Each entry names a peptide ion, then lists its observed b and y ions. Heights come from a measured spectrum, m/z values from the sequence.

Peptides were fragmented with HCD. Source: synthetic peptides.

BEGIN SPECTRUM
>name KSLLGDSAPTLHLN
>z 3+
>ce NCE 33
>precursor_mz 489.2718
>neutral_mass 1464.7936
m/e & Abundance & assignment \\
133.061 & 150 & y1 \\
216.134 & 20 & b2 \\
246.145 & 70 & y2 \\
307.679 & 20 & b6++ \\
329.218 & 70 & b3 \\
347.698 & 1000 & y6++ \\
351.195 & 60 & b7++ \\
383.204 & 290 & y3 \\
442.302 & 180 & b4 \\
496.288 & 120 & y4 \\
499.324 & 90 & b5 \\
597.336 & 200 & y5 \\
614.351 & 230 & b6 \\
694.388 & 600 & y6 \\
701.383 & 360 & b7 \\
765.425 & 10 & y7 \\
772.420 & 140 & b8 \\
END SPECTRUM

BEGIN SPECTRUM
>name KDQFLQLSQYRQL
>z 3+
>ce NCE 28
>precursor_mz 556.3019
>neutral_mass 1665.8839
m/e & Abundance & assignment \\
132.102 & 80 & y1 \\
244.129 & 80 & b2 \\
260.160 & 30 & y2 \\
290.166 & 40 & y4++ \\
316.674 & 220 & b5++ \\
354.195 & 60 & y5++ \\
372.188 & 160 & b3 \\
380.703 & 380 & b6++ \\
397.711 & 140 & y6++ \\
416.262 & 260 & y3 \\
437.245 & 120 & b7++ \\
454.253 & 60 & y7++ \\
480.761 & 160 & b8++ \\
518.283 & 30 & y8++ \\
519.256 & 560 & b4 \\
579.325 & 880 & y4 \\
632.340 & 640 & b5 \\
704.373 & 90 & b11++ \\
707.383 & 760 & y5 \\
760.399 & 800 & b6 \\
768.402 & 110 & b12++ \\
794.416 & 1000 & y6 \\
873.483 & 200 & b7 \\
907.500 & 380 & y7 \\
960.515 & 40 & b8 \\
1035.558 & 40 & y8 \\
1088.573 & 30 & b9 \\
END SPECTRUM

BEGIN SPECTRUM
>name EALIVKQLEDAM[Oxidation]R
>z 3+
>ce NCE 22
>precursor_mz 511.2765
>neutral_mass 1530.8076
m/e & Abundance & assignment \\
175.119 & 10 & y1 \\
201.087 & 100 & b2 \\
254.613 & 20 & y4++ \\
314.171 & 70 & b3 \\
319.134 & 10 & y5++ \\
322.154 & 10 & y2 \\
375.676 & 20 & y6++ \\
393.191 & 50 & y3 \\
427.255 & 20 & b4 \\
503.753 & 380 & y8++ \\
508.218 & 280 & y4 \\
553.287 & 1000 & y9++ \\
609.829 & 450 & y10++ \\
637.261 & 150 & y5 \\
666.371 & 290 & y11++ \\
701.890 & 20 & y12++ \\
750.345 & 50 & y6 \\
878.404 & 30 & y7 \\
END SPECTRUM

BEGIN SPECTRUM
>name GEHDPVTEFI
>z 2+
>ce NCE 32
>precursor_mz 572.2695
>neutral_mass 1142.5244
m/e & Abundance & assignment \\
132.102 & 470 & y1 \\
279.170 & 630 & y2 \\
324.130 & 110 & b3 \\
368.667 & 50 & b7++ \\
433.188 & 40 & b8++ \\
439.157 & 580 & b4 \\
536.210 & 120 & b5 \\
635.278 & 230 & b6 \\
736.326 & 150 & b7 \\
865.369 & 1000 & b8 \\
1012.437 & 270 & b9 \\
END SPECTRUM

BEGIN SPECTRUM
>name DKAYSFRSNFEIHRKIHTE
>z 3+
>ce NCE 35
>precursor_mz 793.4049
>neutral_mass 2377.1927
m/e & Abundance & assignment \\
148.060 & 320 & y1 \\
244.129 & 520 & b2 \\
249.108 & 540 & y2 \\
315.166 & 500 & b3 \\
386.167 & 480 & y3 \\
460.757 & 70 & y7++ \\
478.230 & 90 & b4 \\
499.251 & 50 & y4 \\
517.299 & 150 & y8++ \\
608.791 & 50 & b10++ \\
627.346 & 90 & y5 \\
655.354 & 40 & y10++ \\
673.312 & 60 & b11++ \\
712.376 & 70 & y11++ \\
729.854 & 40 & b12++ \\
755.892 & 50 & y12++ \\
783.447 & 130 & y6 \\
798.384 & 40 & b13++ \\
833.942 & 80 & y13++ \\
868.431 & 130 & b7 \\
876.434 & 120 & b14++ \\
907.476 & 120 & y14++ \\
920.506 & 290 & y7 \\
940.482 & 370 & b15++ \\
950.992 & 430 & y15++ \\
997.024 & 150 & b16++ \\
1032.524 & 670 & y16++ \\
1065.553 & 120 & b17++ \\
1068.043 & 1000 & y17++ \\
1162.633 & 50 & y9 \\
1345.617 & 80 & b11 \\
END SPECTRUM

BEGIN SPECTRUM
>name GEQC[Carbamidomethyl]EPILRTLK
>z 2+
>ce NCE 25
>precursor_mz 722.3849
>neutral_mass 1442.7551
m/e & Abundance & assignment \\
147.113 & 170 & y1 \\
187.071 & 90 & b2 \\
260.197 & 50 & y2 \\
315.130 & 170 & b3 \\
361.245 & 70 & y3 \\
420.787 & 30 & y7++ \\
475.161 & 110 & b4 \\
517.346 & 210 & y4 \\
542.266 & 30 & b9++ \\
565.324 & 110 & y9++ \\
592.790 & 110 & b10++ \\
604.203 & 210 & b5 \\
629.353 & 600 & y10++ \\
630.430 & 120 & y5 \\
649.332 & 50 & b11++ \\
693.874 & 50 & y11++ \\
701.256 & 10 & b6 \\
743.514 & 30 & y6 \\
814.340 & 60 & b7 \\
840.567 & 1000 & y7 \\
927.424 & 80 & b8 \\
969.609 & 240 & y8 \\
1083.525 & 60 & b9 \\
1129.640 & 250 & y9 \\
1184.573 & 60 & b10 \\
1257.698 & 40 & y10 \\
1297.657 & 190 & b11 \\
END SPECTRUM

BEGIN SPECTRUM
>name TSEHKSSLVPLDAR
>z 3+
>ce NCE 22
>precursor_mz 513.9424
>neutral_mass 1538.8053
m/e & Abundance & assignment \\
189.087 & 30 & b2 \\
246.156 & 130 & y2 \\
286.164 & 640 & y5++ \\
335.698 & 50 & y6++ \\
361.183 & 20 & y3 \\
435.719 & 110 & b8++ \\
455.188 & 10 & b4 \\
474.267 & 30 & y4 \\
485.254 & 1000 & b9++ \\
533.780 & 20 & b10++ \\
571.320 & 930 & y5 \\
590.322 & 10 & b11++ \\
611.849 & 20 & y11++ \\
647.836 & 130 & b12++ \\
670.388 & 30 & y6 \\
676.370 & 30 & y12++ \\
870.432 & 40 & b8 \\
969.500 & 210 & b9 \\
END SPECTRUM

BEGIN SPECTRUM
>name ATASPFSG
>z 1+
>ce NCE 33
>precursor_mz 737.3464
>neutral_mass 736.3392
m/e & Abundance & assignment \\
163.071 & 50 & y2 \\
173.092 & 140 & b2 \\
244.129 & 30 & b3 \\
310.140 & 170 & y3 \\
331.161 & 170 & b4 \\
407.193 & 1000 & y4 \\
428.214 & 60 & b5 \\
494.225 & 200 & y5 \\
575.282 & 30 & b6 \\
END SPECTRUM

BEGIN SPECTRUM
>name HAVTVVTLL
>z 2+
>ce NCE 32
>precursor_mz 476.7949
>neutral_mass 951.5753
m/e & Abundance & assignment \\
132.102 & 260 & y1 \\
209.103 & 310 & b2 \\
245.186 & 300 & y2 \\
304.182 & 50 & b6++ \\
308.172 & 290 & b3 \\
354.706 & 150 & b7++ \\
409.219 & 320 & b4 \\
508.288 & 1000 & b5 \\
607.356 & 500 & b6 \\
708.404 & 320 & b7 \\
821.488 & 20 & b8 \\
END SPECTRUM

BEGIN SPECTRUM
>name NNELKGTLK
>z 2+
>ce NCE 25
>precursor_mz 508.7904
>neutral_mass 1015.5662
m/e & Abundance & assignment \\
147.113 & 730 & y1 \\
229.093 & 880 & b2 \\
260.197 & 220 & y2 \\
358.136 & 690 & b3 \\
361.245 & 120 & y3 \\
394.747 & 100 & y7++ \\
418.266 & 1000 & y4 \\
451.769 & 920 & y8++ \\
471.220 & 270 & b4 \\
546.361 & 450 & y5 \\
599.315 & 30 & b5 \\
656.336 & 40 & b6 \\
659.445 & 840 & y6 \\
757.384 & 190 & b7 \\
788.488 & 1000 & y7 \\
870.468 & 380 & b8 \\
902.531 & 110 & y8 \\
END SPECTRUM

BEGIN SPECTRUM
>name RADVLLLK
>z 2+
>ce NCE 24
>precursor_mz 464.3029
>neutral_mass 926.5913
m/e & Abundance & assignment \\
147.113 & 1000 & y1 \\
228.146 & 10 & b2 \\
260.197 & 670 & y2 \\
278.166 & 50 & b5++ \\
334.708 & 170 & b6++ \\
343.172 & 220 & b3 \\
373.281 & 120 & y3 \\
391.250 & 30 & b7++ \\
442.241 & 70 & b4 \\
486.365 & 20 & y4 \\
555.325 & 430 & b5 \\
585.433 & 100 & y5 \\
668.409 & 950 & b6 \\
771.497 & 20 & y7 \\
781.493 & 690 & b7 \\
END SPECTRUM

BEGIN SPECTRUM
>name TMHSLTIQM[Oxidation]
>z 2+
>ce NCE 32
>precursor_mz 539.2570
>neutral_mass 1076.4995
m/e & Abundance & assignment \\
166.053 & 1000 & y1 \\
294.112 & 130 & y2 \\
370.154 & 170 & b3 \\
407.196 & 20 & y3 \\
457.186 & 130 & b4 \\
570.270 & 110 & b5 \\
671.318 & 260 & b6 \\
784.402 & 80 & b7 \\
912.461 & 50 & b8 \\
END SPECTRUM